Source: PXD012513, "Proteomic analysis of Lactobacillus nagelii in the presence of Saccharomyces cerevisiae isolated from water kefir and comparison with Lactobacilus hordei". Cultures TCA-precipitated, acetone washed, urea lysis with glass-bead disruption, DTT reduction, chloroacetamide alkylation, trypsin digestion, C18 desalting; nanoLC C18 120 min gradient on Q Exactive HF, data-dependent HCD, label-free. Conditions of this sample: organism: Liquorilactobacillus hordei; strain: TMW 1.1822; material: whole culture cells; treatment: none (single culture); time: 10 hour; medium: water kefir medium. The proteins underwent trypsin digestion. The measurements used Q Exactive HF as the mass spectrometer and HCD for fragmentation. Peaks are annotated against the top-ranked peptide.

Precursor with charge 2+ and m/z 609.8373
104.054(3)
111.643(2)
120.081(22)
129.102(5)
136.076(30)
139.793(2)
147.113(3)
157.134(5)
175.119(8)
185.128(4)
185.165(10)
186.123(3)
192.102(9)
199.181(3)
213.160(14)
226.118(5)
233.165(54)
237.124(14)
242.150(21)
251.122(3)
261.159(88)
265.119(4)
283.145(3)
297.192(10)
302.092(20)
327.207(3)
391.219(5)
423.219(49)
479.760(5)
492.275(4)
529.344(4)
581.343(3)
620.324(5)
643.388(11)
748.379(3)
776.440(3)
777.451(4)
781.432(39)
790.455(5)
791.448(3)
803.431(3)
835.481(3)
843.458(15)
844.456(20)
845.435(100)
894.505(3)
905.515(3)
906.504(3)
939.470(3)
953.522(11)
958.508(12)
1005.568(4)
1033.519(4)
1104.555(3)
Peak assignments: y1+ (175.119), y5+ (620.324), y6+ (748.379), y7+ (845.435), y7++ (423.219), y8+ (958.508), y8++ (479.760), b2+ (261.159), y7-CH4SO+ (781.432), y7-CH4SO++ (391.219), b5-H2O+ (581.343), a2+ (233.165), internal PQ (226.118), imm. M (104.054), imm. F (120.081)
Peptide: LFIPQQM(+15.99)GLR
Reliability: secure, 98%
Modifications: oxidation on M7; Formula: C55H91N15O14S; Calculated mass: 1217.6591 Da; Precursor mass error: +0.8 ppm; Cleavages seen: 5 of 9; Taxon: Liquorilactobacillus hordei; Residues the ladder does not order: L1-F2, Q6-L9